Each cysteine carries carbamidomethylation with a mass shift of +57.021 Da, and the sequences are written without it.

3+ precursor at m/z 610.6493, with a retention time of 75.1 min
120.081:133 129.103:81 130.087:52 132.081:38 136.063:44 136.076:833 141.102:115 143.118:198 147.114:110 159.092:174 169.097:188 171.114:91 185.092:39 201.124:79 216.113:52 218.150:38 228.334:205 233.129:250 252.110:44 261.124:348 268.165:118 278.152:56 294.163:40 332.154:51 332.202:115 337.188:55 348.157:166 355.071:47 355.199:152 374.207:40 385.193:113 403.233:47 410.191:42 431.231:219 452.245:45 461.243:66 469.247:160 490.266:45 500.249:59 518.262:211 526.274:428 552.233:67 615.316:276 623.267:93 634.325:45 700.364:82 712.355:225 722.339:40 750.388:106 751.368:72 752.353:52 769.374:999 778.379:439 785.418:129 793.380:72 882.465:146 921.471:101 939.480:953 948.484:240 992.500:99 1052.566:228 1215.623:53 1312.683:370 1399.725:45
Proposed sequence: YPAVSPYIGIGWGHNAK - 0.98
Elemental formula: C87H124N22O22
Share of listed intensity explained: 85%
Source protein: Outer membrane protein beta-barrel domain-containing protein (NCTC10529_01693, A0AAX2J7N4)
Taxon: Kingella kingae
Residues whose order the peaks leave open: Y1-P2, A3-V4, H14-N15
Labelled peaks: y1-H2O 129.10 | y1-NH3 130.09 | immonium Y 136.08 | PA-CO internal 141.10 | AV-CO internal 143.12 | y1 147.11 | immonium W 159.09 | PA internal 169.10 | AV internal 171.11 | SP internal 185.09 | y2-NH3 201.12 | y2 218.15 | a2 233.13 | HN internal 252.11 | b2 261.12 | PAV internal 268.17 | SPY internal 348.16 | PAVS internal 355.20 | PYI internal 374.21 | y7++ 385.19 | a4 403.23 | b4 431.23 | SPYI internal 461.24 | y4 469.25 | a5 490.27 | b5-H2O 500.25 | b5 518.26 | y5 526.27 | b6 615.32 | y13++ 700.36 | y6 712.36 | a7 750.39 | y7-NH3 752.35 | y7 769.37 | b7 778.38 | y15++ 785.42 | y8 882.47 | y9 939.48 | b9 948.48 | y10 1052.57 | y11 1215.62 | y12 1312.68 | y13 1399.73

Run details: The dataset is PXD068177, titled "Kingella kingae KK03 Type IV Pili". Organism of origin: Kingella kingae PYKK081. The sample: strain: KK03; genotype: wild type; material: purified type IV pili; medium: chocolate agar. The digesting enzyme was trypsin. The mass spectrometer used for acquisition was Orbitrap Exploris 480.